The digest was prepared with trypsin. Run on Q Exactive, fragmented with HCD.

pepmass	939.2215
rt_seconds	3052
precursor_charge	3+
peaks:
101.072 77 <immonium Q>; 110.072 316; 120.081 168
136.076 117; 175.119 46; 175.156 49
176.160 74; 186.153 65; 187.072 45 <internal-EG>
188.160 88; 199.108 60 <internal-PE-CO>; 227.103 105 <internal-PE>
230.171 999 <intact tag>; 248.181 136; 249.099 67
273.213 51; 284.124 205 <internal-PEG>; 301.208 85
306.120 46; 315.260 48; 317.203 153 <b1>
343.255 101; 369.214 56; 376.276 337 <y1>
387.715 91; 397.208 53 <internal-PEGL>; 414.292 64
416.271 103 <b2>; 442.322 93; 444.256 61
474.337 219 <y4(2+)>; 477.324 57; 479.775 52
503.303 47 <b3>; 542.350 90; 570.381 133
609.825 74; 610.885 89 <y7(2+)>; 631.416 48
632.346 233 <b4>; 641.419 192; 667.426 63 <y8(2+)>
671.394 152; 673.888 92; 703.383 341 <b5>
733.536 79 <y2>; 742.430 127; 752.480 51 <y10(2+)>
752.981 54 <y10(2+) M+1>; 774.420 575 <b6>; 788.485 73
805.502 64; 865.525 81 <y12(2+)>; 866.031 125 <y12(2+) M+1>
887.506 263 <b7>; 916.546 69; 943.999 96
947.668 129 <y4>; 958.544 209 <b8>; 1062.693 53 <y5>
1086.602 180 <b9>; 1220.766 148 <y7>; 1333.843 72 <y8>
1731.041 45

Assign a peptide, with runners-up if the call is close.
(+229.16)-SVSEAALAQPEGLLGTDTLK(+229.16)K(+229.16), 0.99

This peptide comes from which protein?
Hormone-sensitive lipase (Lipe, P54310), residues 557 to 577.

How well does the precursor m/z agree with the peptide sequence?
From the calculated m/z, 939.2176, an error of +4.1 ppm follows.

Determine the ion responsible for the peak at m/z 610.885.
For m/z 610.885, the assignment is y7(2+): the last 7 residues (GTDTLKK), charge 2+.